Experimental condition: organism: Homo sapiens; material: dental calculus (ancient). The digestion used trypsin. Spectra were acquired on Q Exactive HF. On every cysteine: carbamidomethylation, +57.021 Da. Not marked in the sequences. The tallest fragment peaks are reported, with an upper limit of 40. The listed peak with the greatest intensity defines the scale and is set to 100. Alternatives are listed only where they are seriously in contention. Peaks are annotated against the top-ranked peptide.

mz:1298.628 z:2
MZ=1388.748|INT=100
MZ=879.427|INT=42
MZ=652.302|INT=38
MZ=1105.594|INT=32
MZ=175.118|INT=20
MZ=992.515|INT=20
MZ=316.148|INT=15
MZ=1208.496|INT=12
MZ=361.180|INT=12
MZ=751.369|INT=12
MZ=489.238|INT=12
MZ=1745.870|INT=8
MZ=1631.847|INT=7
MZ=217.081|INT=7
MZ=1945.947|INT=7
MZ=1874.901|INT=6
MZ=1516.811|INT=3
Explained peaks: {"y1 +R": 175.118, "y3 +GE": 361.180, "y4 +Q": 489.238, "y5 +Y": 652.302, "y6 +V": 751.369, "y7 +Q": 879.427, "y8 +I": 992.515, "y9 +L": 1105.594, "y12 +PSV": 1388.748, "y13 +Q": 1516.811, "y15 +DN": 1745.870, "y16 +E": 1874.901, "y17 +A": 1945.947, "b2 +SE": 217.081, "b3 +V": 316.148, "b11": 1208.496}
Rank 1: SEVFSTAEDNQPSVLIQVYQGER (confidence 0.99)
Modifications: none | Formula: C112H174N30O41 | Calculated mass: 2595.2453 Da | Bonds covered: 15 of 22 | Neutral mass: 2595.241 Da | Stretches of unproven order: S1-E2, F4-T6, D9-N10, P12-V14, G21-E22